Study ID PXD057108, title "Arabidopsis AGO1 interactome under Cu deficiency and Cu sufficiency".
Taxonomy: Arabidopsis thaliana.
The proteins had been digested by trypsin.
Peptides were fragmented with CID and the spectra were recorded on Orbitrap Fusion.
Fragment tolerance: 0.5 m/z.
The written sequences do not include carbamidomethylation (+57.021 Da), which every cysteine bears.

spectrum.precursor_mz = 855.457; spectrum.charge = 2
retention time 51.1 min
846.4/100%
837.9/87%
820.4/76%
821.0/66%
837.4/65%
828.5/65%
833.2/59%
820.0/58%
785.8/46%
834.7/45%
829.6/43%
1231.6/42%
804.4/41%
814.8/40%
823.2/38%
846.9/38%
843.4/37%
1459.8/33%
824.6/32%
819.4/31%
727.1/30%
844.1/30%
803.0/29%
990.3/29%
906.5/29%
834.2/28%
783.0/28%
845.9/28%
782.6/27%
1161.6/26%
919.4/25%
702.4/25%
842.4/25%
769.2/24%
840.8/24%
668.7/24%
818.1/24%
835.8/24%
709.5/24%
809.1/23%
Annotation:
804.4  y7
919.4  y8
990.3  y9
1231.6  y11
1459.8  y13
906.5  b8
782.6  b14++
702.4  b6-H2O
846.4  parent-H2O++
Shortlist:
  HLLDKIADLESEAQK | 90%
Elemental formula: C74H124N20O26; Monoisotopic mass: 1708.8996 Da; Intensity explained: 22%; Bonds covered: 6 of 14; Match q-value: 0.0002; Observed mass: 1708.899 Da